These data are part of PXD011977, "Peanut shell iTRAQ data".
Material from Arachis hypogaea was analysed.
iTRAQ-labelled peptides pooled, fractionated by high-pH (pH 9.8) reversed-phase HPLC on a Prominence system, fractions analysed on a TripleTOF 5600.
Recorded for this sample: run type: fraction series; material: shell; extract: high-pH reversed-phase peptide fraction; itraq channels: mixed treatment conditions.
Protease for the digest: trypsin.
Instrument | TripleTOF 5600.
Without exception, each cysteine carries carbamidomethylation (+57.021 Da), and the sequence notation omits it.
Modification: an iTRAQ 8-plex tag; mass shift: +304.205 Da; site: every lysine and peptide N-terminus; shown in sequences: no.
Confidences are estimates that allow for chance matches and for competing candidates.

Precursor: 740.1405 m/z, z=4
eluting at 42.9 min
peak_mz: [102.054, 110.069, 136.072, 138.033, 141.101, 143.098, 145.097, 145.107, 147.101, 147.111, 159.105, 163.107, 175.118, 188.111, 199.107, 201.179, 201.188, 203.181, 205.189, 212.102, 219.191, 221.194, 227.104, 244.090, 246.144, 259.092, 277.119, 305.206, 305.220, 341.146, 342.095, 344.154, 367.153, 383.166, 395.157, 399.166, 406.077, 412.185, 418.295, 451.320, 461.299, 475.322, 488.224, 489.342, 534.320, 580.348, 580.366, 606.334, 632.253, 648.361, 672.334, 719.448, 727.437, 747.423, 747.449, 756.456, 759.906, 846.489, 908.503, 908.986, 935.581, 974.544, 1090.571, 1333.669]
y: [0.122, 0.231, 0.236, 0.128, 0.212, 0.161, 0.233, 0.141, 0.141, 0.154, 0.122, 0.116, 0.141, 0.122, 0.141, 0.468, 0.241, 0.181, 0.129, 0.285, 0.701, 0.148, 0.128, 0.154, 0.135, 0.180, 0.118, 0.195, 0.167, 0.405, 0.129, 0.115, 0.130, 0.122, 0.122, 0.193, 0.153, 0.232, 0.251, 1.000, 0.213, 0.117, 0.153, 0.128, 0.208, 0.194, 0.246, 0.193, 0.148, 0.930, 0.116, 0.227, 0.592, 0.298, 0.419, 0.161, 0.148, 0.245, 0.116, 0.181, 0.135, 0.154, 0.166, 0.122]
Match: TQNVVEDDQIIFPNEAIFEK
Certainty: highly likely
Elemental formula: C119[13C]14H209N31[15N]2O42; Monoisotopic mass: 2956.5643 Da; Intensity explained: 33%; Bonds covered: 9 of 19; Species: Arachis hypogaea; Observed mass: 2956.533 Da; Order not fixed by the main ion series: T1-Q2, E6-D7, D8-Q9, I10-I17
Peak identities:
E immonium	102.054
int. PNE	341.146
int. PNEA	412.185
y1	451.320
b2	534.320
y2	580.366
b3	648.361
int. PNEAIF	672.334
y3	727.437
b4	747.423
b5	846.489
b7	1090.571
b9	1333.669